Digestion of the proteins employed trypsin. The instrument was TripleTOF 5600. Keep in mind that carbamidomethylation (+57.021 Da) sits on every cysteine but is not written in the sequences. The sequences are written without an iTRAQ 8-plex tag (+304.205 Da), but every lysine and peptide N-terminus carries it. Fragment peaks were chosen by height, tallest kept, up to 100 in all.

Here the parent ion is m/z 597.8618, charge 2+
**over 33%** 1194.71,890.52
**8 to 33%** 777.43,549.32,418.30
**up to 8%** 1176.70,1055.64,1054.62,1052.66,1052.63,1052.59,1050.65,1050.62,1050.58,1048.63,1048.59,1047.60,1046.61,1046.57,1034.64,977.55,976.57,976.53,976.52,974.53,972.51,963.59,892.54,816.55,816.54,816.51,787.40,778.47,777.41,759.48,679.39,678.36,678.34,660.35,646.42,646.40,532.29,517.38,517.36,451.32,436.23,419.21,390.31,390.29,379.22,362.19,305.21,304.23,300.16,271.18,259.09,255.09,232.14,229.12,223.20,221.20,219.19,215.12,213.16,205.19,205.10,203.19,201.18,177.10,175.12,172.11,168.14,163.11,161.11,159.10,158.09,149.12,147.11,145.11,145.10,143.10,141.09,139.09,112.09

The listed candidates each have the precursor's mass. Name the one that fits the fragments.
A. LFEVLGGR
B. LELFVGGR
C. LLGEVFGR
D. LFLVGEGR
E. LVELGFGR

(E)

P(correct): 0.99
Explained peaks: 175.12: y(1)+, 232.14: y(2)+, 436.23: y(4)+, 549.32: y(5)+, 678.36: y(6)+, 777.43: y(7)+, 418.30: b(1)+, 517.36: b(2)+, 646.40: b(3)+, 759.48: b(4)+, 816.51: b(5)+, 963.59: b(6)+, 158.09: y(1)-NH3+, 215.12: y(2)-NH3+, 362.19: y(3)-NH3+, 419.21: y(4)-NH3+, 532.29: y(5)-NH3+, 660.35: y(6)-H2O+, 390.31: a(1)+, 1194.71: parent+, 112.09: imm R-NH3, 305.21: whole tag